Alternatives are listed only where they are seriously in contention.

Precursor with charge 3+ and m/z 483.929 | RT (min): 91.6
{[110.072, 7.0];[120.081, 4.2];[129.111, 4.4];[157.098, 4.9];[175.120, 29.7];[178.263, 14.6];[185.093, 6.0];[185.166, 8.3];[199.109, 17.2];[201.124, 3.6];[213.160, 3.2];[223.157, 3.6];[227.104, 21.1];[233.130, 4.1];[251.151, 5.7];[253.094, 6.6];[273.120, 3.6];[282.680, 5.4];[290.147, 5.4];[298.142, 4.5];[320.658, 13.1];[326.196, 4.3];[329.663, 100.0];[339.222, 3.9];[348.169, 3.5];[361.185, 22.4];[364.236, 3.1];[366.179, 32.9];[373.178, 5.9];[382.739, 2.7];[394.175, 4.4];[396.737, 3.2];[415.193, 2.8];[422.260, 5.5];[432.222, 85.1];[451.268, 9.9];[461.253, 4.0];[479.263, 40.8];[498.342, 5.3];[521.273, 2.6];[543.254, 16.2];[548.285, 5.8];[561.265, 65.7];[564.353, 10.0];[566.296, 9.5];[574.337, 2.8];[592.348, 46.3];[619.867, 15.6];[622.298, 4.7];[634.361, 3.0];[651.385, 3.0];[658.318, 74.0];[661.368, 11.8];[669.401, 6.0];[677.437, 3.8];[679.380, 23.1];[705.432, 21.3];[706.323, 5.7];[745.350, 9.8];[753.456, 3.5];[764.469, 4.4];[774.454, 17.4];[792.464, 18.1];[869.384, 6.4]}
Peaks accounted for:
- y1, 175.120
- y2, 290.147
- y3, 361.185
- y4, 432.222
- y5, 561.265
- y6, 658.318
- y6^2, 329.663
- y7, 745.350
- y7^2, 373.178
- b3, 366.179
- b4, 479.263
- b5, 592.348
- b6, 705.432
- b7, 792.464
- b7^2, 396.737
- y2-NH3, 273.120
- y4-NH3, 415.193
- y5-H2O, 543.254
- y6-H2O^2, 320.658
- b3-H2O, 348.169
- b4-H2O, 461.253
- b5-H2O, 574.337
- b7-H2O, 774.454
- a2, 201.124
- a4, 451.268
- a5, 564.353
- a6, 677.437
- a7, 764.469
- int. SP-CO, 157.098
- int. SP, 185.093
- int. PE-CO, 199.109
- int. HL-CO, 223.157
- int. PE, 227.104
- int. HL, 251.151
- int. DH, 253.094
- int. PEA, 298.142
- int. HLL, 364.236
- immonium H, 110.072
Proposed sequence: IDHLLLSPEAADR, probability 99%
Formula: C63H104N18O21
Calculated mass: 1448.7623 Da
Share of listed intensity explained: 81%
Bonds covered: 10 of 12
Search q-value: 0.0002
Order taken from the database: I1-H3

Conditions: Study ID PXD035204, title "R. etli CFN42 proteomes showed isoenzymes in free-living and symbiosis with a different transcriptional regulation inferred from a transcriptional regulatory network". Organism: Rhizobium etli CFN 42. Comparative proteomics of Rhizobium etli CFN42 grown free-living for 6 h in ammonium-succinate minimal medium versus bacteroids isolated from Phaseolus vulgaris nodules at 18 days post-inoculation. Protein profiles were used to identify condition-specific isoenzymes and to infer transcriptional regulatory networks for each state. Conditions of this sample: strain: CFN42; material: bacteroids from root nodules; setting: symbiosis with Phaseolus vulgaris; time: 18 days post-inoculation. The proteins were cleaved with trypsin. Acquisition details: instrument LTQ, fragmentation HCD.